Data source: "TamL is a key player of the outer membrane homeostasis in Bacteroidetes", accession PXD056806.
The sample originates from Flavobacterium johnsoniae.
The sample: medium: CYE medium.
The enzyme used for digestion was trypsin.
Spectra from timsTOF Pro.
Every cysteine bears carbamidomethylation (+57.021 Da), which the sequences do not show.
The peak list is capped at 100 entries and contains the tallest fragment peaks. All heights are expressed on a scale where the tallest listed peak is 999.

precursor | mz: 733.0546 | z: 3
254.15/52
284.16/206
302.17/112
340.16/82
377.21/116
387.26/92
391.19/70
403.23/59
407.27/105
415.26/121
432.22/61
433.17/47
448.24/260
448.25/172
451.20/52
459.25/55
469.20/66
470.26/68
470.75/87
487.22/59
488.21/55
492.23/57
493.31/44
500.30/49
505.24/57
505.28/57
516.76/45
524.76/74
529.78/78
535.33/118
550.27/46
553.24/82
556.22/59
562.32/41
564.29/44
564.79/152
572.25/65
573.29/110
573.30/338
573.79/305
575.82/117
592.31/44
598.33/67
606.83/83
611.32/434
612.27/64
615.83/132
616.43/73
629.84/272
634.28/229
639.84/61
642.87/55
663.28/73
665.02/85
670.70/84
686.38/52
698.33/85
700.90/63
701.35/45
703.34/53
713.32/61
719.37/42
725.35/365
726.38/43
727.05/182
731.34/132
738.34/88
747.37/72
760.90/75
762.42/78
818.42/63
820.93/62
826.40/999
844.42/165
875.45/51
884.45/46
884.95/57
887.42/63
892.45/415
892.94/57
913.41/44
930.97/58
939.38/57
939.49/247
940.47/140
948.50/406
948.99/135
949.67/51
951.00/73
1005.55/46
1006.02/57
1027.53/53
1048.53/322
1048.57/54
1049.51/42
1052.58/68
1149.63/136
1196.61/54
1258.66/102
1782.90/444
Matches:
  TSIIFDKNEPIITNYATTR (confidence 0.99)
Modifications: none
Formula: C98H157N25O32
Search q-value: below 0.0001
Stretches of unproven order: S2-I3, K7-N8, T17-R19
Peaks accounted for: 284.16: b3-H2O, 302.17: b3, 377.21: y3, 387.26: a4, 415.26: b4, 448.25: y4, 487.22: int. DKNE, 505.24: int. FDKN, 524.76: b9 2+, 562.32: b5, 564.29: b10-H2O 2+, 564.79: b10-NH3 2+, 573.29: b10 2+, 611.32: y5, 629.84: b11 2+, 639.84: y11 2+, 686.38: b12 2+, 725.35: y6, 727.05: prec-H2O 3+, 760.90: y13 2+, 818.42: y14 2+, 826.40: y7, 875.45: b15 2+, 939.49: y8, 948.50: y16 2+, 1048.53: b9, 1048.57: y18 2+, 1052.58: y9, 1149.63: y10, 1258.66: b11, 1782.90: y15